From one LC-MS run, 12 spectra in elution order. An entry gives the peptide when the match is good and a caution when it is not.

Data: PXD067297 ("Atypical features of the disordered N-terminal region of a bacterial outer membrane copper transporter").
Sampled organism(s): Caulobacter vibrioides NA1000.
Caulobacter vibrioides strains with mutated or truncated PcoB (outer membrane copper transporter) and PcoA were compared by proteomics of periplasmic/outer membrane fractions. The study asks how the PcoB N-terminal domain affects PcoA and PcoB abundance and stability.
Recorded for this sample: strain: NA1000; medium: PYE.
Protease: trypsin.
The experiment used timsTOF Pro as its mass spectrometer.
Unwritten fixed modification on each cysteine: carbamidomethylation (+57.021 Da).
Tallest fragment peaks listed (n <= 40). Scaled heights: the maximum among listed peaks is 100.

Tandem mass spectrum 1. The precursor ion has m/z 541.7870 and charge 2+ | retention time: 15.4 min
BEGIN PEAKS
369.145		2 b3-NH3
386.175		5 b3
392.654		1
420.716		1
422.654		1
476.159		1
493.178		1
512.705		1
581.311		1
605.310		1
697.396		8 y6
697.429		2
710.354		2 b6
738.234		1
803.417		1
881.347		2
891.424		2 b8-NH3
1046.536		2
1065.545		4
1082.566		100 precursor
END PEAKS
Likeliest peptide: RNDPINPTR (90%)
Matched intensity: 85% | Species: Caulobacter vibrioides

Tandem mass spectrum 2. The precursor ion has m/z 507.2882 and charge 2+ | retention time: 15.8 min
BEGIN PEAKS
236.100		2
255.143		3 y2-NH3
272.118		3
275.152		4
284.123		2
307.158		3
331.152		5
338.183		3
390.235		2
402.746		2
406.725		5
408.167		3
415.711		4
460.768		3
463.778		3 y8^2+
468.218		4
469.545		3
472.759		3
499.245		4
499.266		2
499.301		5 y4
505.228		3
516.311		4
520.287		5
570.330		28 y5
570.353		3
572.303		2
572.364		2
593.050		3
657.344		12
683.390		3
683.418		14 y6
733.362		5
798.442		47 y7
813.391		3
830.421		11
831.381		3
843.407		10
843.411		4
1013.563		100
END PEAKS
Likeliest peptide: SKDIAVQPR (99%)
Matched intensity: 30% | Species: Caulobacter vibrioides

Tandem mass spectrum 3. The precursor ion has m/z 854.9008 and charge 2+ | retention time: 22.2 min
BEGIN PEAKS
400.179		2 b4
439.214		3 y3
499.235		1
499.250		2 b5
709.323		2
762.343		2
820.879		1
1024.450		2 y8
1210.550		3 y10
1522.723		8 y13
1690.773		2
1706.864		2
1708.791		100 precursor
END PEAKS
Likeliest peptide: ADVNVSVCRPGDYEK (90%)
Matched intensity: 93% | Species: Caulobacter vibrioides

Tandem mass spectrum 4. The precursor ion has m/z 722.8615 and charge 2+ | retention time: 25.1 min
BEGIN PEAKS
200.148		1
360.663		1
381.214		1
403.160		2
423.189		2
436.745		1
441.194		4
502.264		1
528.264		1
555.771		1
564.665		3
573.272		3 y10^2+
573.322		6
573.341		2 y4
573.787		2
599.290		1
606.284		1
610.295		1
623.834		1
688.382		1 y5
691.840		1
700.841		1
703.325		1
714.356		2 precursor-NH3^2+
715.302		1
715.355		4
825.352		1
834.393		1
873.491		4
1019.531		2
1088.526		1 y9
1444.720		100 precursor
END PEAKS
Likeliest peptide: WIGPSTDDEIRR (90%)
Matched intensity: 69% | Species: Caulobacter vibrioides

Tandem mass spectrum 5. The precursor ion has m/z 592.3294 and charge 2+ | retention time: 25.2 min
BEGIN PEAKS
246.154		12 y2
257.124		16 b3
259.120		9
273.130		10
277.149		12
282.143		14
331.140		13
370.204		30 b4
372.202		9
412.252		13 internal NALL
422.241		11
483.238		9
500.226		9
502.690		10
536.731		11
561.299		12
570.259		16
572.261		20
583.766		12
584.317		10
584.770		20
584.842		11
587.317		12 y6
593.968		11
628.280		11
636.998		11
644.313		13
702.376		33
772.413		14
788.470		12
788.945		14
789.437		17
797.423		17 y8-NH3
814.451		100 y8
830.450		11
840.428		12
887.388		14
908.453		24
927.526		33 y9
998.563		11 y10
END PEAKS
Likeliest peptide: ANALLNNAGVAR (90%)
Matched intensity: 37% | Species: Caulobacter vibrioides

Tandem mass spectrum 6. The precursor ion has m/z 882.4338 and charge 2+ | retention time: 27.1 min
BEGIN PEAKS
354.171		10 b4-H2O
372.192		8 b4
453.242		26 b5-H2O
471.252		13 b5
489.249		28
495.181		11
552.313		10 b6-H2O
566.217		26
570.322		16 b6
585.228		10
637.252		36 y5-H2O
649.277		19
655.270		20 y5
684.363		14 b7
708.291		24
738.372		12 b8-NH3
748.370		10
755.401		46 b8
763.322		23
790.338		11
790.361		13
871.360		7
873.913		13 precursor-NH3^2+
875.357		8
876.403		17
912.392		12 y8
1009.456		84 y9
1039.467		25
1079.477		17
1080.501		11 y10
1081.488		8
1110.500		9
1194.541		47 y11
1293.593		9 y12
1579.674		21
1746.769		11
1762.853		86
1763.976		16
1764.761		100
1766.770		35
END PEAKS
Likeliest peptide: NGVTVVNAPGTVDSDYR (90%)
Matched intensity: 42% | Species: Caulobacter vibrioides
Probable co-eluting peptide: EGPGGDAAAYINCPMNK (2+, m/z 882.89): 489.249 y4; 649.277 y5; 763.322 y6; 876.403 y7; 1039.467 y8; 1110.500 y9

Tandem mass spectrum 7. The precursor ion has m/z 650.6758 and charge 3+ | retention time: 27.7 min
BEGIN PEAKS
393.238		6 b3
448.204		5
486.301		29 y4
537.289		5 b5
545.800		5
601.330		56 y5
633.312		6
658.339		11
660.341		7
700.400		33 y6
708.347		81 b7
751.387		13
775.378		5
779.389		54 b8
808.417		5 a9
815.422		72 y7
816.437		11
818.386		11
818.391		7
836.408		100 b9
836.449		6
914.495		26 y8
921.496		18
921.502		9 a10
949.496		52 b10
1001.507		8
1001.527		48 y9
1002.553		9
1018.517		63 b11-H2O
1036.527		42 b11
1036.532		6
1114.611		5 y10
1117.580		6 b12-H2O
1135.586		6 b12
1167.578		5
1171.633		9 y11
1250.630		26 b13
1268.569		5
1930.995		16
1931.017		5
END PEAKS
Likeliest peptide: RHVGSNGAGLSVDVDTIPR (99%)
Matched intensity: 82% | Species: Caulobacter vibrioides

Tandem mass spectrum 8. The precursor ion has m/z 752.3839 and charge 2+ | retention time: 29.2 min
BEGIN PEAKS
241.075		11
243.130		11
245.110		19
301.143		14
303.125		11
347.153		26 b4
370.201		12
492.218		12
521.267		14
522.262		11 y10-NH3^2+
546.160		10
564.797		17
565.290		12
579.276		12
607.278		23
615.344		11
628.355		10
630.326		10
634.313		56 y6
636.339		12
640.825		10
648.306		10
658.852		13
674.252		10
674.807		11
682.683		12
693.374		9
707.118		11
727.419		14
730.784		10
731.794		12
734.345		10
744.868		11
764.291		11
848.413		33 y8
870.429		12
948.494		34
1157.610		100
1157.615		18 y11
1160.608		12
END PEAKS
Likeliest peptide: TSGTPLVDVSSGVER (60%)

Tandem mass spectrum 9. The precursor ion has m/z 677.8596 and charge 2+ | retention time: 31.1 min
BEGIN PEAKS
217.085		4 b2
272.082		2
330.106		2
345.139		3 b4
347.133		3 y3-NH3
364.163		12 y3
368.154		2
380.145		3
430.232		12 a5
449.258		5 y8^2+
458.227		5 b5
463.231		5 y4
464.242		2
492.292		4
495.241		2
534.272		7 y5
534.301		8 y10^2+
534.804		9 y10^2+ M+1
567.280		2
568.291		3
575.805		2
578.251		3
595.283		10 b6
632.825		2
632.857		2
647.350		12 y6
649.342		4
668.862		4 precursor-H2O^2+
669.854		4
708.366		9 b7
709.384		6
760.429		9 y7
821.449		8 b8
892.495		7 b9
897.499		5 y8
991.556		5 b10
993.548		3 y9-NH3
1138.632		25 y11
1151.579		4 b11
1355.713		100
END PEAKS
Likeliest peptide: TDAGLHLIAVCGK (99%)
Matched intensity: 55% | Species: Caulobacter vibrioides

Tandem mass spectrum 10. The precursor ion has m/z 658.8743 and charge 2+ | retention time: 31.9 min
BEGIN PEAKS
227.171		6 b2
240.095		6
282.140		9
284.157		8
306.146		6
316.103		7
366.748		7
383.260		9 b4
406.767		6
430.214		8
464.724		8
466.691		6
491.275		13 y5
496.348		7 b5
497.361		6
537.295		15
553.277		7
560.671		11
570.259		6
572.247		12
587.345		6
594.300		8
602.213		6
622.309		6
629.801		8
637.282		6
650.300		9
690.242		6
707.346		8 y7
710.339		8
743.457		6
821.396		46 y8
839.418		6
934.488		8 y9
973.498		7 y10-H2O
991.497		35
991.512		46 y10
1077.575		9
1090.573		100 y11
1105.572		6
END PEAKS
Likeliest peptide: LIVGLNTDASVSK (99%)
Matched intensity: 50% | Species: Caulobacter vibrioides

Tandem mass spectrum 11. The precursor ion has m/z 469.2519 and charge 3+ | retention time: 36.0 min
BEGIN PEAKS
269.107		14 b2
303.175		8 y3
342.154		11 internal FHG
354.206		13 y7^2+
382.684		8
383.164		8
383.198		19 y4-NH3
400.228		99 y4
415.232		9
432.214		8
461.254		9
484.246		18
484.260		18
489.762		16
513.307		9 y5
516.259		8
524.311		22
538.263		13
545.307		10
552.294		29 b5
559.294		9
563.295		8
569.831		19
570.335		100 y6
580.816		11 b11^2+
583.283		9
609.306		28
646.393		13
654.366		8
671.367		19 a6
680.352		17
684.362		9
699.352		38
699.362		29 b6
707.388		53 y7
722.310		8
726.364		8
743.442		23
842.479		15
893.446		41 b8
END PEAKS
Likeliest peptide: HMLGLFHGLPGAR (99%)
Matched intensity: 56% | Species: Caulobacter vibrioides

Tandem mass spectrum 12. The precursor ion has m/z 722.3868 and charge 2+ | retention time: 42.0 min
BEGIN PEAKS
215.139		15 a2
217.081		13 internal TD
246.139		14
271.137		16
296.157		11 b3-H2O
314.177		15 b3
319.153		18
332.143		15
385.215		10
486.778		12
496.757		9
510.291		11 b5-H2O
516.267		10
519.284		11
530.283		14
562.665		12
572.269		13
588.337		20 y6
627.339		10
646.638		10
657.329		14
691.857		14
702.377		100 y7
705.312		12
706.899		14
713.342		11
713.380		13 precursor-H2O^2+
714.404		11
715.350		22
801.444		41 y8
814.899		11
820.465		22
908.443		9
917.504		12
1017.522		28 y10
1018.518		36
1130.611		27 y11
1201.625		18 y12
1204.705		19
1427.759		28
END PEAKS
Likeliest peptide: ELALTDVNGLVDGK (90%)
Matched intensity: 43% | Species: Caulobacter vibrioides